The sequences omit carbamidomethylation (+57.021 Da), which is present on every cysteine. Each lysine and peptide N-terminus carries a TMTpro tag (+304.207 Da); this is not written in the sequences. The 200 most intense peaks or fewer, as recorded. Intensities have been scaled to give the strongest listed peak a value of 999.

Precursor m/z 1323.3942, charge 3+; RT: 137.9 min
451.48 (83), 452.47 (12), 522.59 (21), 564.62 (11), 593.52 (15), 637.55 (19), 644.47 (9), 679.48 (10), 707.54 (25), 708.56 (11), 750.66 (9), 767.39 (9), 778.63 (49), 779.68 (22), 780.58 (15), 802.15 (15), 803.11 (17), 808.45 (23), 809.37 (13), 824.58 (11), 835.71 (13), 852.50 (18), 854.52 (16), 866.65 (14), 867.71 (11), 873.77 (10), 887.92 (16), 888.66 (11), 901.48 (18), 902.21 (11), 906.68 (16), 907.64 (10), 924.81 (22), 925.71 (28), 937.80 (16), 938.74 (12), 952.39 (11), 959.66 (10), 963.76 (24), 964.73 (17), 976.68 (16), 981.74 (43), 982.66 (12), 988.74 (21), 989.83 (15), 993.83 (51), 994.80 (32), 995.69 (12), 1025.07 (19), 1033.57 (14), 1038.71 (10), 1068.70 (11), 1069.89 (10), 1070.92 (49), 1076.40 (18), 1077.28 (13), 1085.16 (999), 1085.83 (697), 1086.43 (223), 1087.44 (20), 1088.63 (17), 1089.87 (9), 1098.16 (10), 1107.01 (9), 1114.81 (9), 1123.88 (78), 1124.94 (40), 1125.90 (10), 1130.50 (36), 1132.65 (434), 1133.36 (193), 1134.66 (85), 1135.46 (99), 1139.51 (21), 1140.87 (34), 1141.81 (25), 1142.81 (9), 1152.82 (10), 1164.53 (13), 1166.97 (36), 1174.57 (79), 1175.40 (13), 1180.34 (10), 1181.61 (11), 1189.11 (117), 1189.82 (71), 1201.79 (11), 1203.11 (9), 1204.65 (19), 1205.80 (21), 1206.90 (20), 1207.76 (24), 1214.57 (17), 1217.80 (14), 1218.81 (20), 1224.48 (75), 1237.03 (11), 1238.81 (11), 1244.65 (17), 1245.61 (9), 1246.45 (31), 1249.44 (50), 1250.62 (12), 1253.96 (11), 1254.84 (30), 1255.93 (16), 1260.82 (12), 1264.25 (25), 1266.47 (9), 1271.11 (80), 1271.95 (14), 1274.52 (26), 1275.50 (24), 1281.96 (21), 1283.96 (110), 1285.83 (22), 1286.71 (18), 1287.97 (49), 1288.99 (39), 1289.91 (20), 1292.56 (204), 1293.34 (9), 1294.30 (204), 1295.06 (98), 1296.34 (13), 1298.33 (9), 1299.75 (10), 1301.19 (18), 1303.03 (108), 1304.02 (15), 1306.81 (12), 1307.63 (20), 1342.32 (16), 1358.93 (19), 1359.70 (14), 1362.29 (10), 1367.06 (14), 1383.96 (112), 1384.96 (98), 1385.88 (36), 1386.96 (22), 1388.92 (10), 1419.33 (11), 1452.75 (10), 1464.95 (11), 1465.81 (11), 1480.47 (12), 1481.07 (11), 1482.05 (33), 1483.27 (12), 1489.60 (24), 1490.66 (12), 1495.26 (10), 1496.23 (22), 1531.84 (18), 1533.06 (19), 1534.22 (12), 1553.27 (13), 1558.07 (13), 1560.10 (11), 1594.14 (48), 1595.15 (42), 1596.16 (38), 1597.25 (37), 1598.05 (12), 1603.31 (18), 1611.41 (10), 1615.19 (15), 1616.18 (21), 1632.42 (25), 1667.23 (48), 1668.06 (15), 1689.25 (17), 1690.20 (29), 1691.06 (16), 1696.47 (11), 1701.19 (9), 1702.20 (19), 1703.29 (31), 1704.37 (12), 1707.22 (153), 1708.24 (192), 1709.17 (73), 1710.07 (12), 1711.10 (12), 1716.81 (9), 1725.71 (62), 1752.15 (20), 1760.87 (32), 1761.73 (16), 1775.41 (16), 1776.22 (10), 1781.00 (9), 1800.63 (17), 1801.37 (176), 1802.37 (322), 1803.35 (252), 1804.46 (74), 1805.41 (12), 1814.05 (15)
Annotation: 451.48 (y(1)) | 963.76 (y(6)) | 778.63 (b(4)) | 988.74 (b(6)) | 1303.03 (b(9)) | 1801.37 (b(14)) | 1070.92 (b(7)-17) | 779.68 (b(4) M+1) | 964.73 (y(6) M+1) | 989.83 (b(6) M+1) | 1304.02 (b(9) M+1)
Assignment: M[+15.9949]NIVPIVNTNDAVVPPAEPNSDLQGVNVISVK (prob. 90%)
Monoisotopic mass: 3967.1585 Da | Matched intensity: 7% | Organism: Homo sapiens | Measured neutral mass: 3967.161 Da | Residues whose order the peaks leave open: M1-V4, P5-I6, V7-T9, N10-V14, P15-V26, N27-V31

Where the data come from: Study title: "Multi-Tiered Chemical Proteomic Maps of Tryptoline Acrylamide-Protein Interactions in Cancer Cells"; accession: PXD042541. Species of origin: Homo sapiens. The sample: strain: Ramos; material: cells. Proteins were subjected to digestion with trypsin. How were the ions fragmented? By CID. Expect fragment mass errors of up to 0.5 m/z.